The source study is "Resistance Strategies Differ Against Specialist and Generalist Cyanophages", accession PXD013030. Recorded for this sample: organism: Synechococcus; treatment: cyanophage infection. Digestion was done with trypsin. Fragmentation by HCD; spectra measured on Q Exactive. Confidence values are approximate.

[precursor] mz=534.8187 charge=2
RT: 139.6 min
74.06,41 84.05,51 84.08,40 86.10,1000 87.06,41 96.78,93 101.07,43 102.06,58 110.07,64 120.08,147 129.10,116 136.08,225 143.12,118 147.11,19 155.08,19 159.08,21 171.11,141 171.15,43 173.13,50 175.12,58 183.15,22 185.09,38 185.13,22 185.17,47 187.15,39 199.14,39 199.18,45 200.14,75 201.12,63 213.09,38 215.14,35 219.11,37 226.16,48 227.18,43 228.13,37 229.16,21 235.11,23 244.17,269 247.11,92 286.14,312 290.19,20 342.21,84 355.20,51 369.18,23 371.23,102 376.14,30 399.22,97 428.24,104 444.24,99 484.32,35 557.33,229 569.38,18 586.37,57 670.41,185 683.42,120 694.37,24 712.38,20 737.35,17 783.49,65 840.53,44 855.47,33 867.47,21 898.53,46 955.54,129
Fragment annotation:
147.11	y1
244.17	y2
444.24	y4
557.33	y5
670.41	y6
783.49	y7
955.54	y9
171.11	b2
286.14	b3
399.22	b4
129.10	y1-H2O
226.16	y2-H2O
355.20	y3-H2O
143.12	a2
371.23	a4
185.13	int LA
199.18	int LI-CO
227.18	int LI
84.05	E-H2O immonium
84.08	K-NH3 immonium
86.10	L/I immonium
102.06	E immonium
Candidate peptides: {"LGDLILAEPK": "low, 55%", "LGDLIIAEPK": "very low, 20%", "LGDIIIAEPK": "very low, 20%"}
Leucine and isoleucine cannot be told apart here.